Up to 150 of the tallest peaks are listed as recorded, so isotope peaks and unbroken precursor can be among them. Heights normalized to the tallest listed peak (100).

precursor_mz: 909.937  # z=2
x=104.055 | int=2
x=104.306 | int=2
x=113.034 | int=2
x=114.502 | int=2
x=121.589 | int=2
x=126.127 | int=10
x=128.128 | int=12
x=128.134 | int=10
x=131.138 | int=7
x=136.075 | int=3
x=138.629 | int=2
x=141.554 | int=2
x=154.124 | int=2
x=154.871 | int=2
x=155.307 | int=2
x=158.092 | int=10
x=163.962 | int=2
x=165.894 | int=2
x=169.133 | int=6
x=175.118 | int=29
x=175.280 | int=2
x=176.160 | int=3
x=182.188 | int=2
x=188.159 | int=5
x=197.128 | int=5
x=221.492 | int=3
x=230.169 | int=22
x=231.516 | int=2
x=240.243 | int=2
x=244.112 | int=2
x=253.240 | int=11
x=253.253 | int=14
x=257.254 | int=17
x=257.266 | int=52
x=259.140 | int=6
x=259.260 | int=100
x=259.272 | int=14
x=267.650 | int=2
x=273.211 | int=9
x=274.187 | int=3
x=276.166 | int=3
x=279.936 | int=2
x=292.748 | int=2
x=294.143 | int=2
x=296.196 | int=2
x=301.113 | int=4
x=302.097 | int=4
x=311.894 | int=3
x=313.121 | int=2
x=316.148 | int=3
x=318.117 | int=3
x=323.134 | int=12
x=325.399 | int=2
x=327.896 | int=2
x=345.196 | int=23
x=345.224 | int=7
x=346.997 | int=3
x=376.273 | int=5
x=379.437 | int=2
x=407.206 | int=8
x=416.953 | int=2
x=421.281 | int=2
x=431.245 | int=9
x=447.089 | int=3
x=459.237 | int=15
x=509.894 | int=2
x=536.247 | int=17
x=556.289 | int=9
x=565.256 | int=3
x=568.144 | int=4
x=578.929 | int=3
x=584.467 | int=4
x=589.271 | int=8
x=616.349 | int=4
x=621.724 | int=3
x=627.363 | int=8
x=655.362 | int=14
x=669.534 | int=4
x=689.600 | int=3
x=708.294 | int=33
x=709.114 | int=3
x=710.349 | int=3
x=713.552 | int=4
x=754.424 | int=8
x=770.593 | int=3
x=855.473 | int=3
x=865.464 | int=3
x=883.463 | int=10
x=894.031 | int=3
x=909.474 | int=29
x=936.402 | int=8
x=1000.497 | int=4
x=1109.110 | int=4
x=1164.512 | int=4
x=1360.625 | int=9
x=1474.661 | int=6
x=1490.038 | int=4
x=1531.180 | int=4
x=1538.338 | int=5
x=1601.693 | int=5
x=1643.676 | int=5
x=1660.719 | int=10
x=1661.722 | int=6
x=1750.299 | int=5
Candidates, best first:
1. [TMT6plex]-DNPVVELDGDEMTR [99%]
Formula: C72[13C]4H124N19[15N]O29S
Calculated mass: 1817.8668 Da
Backbone bonds with an ion: 11 of 13
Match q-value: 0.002
Neutral mass: 1817.859 Da
Residues the ladder does not order: L7-D8, G9-D10
Labelled peaks: 708.294 y(6)+; 175.118 y(1)+; 345.196 b(1)+; 230.169 cleaved tag; 536.247 y(4)+; 459.237 b(2)+; 655.362 b(4)+; 128.128 tag reporter; 126.127 tag reporter; 883.463 b(6)+; 158.092 y(1)-NH3+; 128.134 tag reporter; 431.245 a(2)+; 556.289 b(3)+; 1360.625 y(12)+; 407.206 y(3)+; 627.363 a(4)+; 936.402 y(8)+; 754.424 b(5)+; 131.138 tag reporter; 259.140 y(2)-NH3+; 1164.512 y(10)+; 302.097 internal GDE; 855.473 a(6)+; 865.464 b(6)-H2O+; 276.166 y(2)+; 296.196 internal PVV

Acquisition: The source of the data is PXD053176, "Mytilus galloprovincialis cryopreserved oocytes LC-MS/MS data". The sample was prepared from Mytilus galloprovincialis. Sample conditions: material: oocytes; multiplexed conditions: seawater control, DMSO 1.5 M, ethylene glycol 1.5 M, each cryoprotectant with flash freezing or monitored slow freezing; fraction: 1. The protease used was trypsin. What were the spectra measured on? LTQ Orbitrap Elite.